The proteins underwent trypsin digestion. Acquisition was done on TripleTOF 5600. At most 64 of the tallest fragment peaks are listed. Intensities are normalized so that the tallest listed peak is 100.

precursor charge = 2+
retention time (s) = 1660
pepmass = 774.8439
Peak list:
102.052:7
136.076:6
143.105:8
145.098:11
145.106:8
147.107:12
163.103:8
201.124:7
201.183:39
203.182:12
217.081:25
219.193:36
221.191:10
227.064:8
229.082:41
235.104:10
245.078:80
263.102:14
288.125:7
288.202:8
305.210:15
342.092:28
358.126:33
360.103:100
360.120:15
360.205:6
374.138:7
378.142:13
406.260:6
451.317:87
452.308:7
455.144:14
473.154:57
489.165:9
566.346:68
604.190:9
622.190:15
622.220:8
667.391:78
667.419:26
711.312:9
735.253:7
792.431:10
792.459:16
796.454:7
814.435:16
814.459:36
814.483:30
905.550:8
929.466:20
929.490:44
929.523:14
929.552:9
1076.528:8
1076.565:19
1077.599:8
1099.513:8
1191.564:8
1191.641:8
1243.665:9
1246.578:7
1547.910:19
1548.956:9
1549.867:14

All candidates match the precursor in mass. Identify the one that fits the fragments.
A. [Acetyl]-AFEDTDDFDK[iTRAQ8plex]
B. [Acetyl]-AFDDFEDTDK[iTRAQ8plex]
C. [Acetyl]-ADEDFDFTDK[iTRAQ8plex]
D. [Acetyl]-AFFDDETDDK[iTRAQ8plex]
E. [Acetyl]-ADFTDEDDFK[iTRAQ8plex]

C: [Acetyl]-ADEDFDFTDK[iTRAQ8plex]. Matches among the b and y ions: 2 for A, 3 for B, 11 for C, 2 for D and 2 for E.

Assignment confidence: 99%
Annotated peaks:
  229.08 b2
  342.09 internal DED-H2O
  358.13 b3
  360.10 internal DED
  451.32 y1
  455.14 b4-H2O
  473.15 b4
  566.35 y2
  667.39 y3
  735.25 b6
  796.45 y4-H2O
  814.46 y4
  929.49 y5
  1076.57 y6
  1191.56 y7